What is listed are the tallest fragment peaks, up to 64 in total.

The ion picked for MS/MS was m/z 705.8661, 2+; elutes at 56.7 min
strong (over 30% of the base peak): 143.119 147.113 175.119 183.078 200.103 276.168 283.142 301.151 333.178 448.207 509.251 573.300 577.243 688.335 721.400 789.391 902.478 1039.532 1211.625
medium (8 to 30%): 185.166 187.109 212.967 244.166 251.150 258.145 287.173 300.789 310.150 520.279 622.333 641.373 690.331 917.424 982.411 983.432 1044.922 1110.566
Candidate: AQTAHIVLEDGT[+27.9949]K 0.90
PTMs: formylation on T12 | Formula: C60H99N17O22 | Share of listed intensity explained: 66% | Protein: Carbamoyl-phosphate synthase [ammonia], mitochondrial (Cps1, P07756) | Position in protein: 43-55 | Observed mass: 1409.718 Da
Peak labels: 147.113 y1+, 183.078 b2-NH3+, 200.103 b2+, 251.150 internal-HI, 258.145 y2-H2O+, 283.142 b3-H2O+, 301.151 b3+, 310.150 internal-TAH, 333.178 y3+, 448.207 y4+, 509.251 b5+, 520.279 y9++, 577.243 y5+, 622.333 b6+, 690.331 y6+, 721.400 b7+, 789.391 y7+, 902.478 y8+, 1039.532 y9+, 1110.566 y10+, 1211.625 y11+

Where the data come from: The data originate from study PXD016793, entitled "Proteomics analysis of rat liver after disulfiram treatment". Species of origin: Rattus norvegicus. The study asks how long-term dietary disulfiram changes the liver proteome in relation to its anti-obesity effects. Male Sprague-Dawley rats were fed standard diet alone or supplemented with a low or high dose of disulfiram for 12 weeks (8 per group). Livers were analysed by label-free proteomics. Recorded for this sample: strain: Sprague-Dawley; material: liver; treatment: disulfiram; dose: 100 mg/kg body weight; medium: standard diet; time: 12 weeks. Digestion: trypsin. Setup: Q Exactive, HCD.